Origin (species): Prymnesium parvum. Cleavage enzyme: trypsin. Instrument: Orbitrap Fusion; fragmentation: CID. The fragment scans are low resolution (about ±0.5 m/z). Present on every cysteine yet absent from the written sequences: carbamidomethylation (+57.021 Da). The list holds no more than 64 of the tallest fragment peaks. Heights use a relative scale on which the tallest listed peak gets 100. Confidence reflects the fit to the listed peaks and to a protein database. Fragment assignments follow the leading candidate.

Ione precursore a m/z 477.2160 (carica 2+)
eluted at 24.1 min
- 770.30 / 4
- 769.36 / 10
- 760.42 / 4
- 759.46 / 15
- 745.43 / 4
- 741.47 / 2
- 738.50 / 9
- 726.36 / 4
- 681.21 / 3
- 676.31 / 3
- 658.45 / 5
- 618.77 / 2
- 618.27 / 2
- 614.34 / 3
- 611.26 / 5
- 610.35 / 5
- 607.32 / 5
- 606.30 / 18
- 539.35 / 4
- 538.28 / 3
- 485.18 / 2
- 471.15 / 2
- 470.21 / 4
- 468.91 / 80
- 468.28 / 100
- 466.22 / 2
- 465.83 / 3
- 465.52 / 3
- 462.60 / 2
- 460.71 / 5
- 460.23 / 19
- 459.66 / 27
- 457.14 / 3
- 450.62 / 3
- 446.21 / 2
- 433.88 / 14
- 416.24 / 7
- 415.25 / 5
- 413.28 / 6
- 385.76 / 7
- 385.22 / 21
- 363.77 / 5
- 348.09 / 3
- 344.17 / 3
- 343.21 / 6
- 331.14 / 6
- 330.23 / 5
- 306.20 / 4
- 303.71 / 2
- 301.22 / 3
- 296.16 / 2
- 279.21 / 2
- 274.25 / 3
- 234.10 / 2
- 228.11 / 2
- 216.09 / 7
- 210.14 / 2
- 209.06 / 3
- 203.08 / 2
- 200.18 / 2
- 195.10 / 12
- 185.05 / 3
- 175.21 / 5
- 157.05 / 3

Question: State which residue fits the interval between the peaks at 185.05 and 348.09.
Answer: That is a gap of 163.04, so it matches tyrosine (Y) (residue mass 163.06).

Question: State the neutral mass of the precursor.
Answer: 952.417 Da = 2 × (m/z − 1.00728).

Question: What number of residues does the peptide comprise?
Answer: It has 7 residues.

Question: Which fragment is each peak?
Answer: 175.21: y1 +R | 306.20: y2 +M | 606.30: y4 +HY | 769.36: y5 +Y | 385.22: y5(2+) | 433.88: y6(2+) +P | 185.05: b2 +SP | 348.09: b3 +Y | 485.18: b4 +H | 330.23: b3-H2O | 468.28: p-H2O(2+) | 607.32: y4+i | 770.30: y5+i

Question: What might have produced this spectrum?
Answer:
* SPYHYMR [0.99]

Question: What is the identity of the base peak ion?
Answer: Peak at m/z 468.28, assigned p-H2O(2+): the whole peptide after loss of water.